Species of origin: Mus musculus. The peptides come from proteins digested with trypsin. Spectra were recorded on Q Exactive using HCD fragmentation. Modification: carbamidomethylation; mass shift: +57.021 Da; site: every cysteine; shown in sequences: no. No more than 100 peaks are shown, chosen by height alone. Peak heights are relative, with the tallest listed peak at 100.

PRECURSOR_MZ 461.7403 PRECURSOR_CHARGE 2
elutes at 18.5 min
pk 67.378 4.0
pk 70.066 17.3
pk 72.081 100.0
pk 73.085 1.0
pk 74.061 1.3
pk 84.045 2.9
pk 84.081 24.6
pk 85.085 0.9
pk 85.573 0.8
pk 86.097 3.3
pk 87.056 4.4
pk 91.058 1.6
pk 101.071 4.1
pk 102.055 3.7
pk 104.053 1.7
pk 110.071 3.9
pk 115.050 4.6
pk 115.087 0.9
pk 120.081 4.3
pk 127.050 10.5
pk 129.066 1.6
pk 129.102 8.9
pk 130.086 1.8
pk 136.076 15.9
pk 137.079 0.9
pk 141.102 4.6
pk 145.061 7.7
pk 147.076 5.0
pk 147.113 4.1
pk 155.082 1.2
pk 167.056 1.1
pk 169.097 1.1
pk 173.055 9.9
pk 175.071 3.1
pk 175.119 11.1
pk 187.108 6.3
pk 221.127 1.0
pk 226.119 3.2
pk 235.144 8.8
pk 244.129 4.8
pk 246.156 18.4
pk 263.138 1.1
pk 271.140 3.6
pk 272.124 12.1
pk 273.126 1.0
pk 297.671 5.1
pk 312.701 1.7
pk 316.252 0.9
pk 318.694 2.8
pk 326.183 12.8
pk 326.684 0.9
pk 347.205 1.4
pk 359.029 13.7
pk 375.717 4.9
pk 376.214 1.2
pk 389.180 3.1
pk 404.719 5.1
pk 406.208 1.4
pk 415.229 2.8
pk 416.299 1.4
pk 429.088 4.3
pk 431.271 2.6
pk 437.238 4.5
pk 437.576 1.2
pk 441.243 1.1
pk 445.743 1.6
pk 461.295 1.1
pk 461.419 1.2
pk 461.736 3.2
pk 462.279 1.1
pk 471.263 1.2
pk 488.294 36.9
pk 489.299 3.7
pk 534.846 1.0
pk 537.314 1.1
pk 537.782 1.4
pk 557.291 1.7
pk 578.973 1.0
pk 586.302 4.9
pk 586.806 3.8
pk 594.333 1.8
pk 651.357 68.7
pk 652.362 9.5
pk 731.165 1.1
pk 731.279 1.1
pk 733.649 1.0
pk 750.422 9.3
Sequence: GDVYK[GG]AR (confidence 0.95)
PTMs: a diglycine remnant of ubiquitin on K5
Chemical formula: C39H63N13O13
Calculated mass: 921.4668 Da
Mass error: -0.8 ppm
Explained intensity: 61%
Measured neutral mass: 921.466 Da
Termini: one end was not made by the enzyme
Residues the ladder does not order: G1-D2
Interpreted peaks:
175.119 y1+
246.156 y2+
488.294 y3+
651.357 y4+
326.183 y4++
750.422 y5+
375.717 y5++
173.055 b2+
272.124 b3+
471.263 y3-NH3+
145.061 a2+
244.129 a3+
461.736 p++
235.144 internal VY-CO
263.138 internal VY
406.208 internal YK[GG]
72.081 imm(V)
136.076 imm(Y)
73.085 imm(V) iso1
137.079 imm(Y) iso1
273.126 b3+ iso1
326.684 y4++ iso1
489.299 y3+ iso1
652.362 y4+ iso1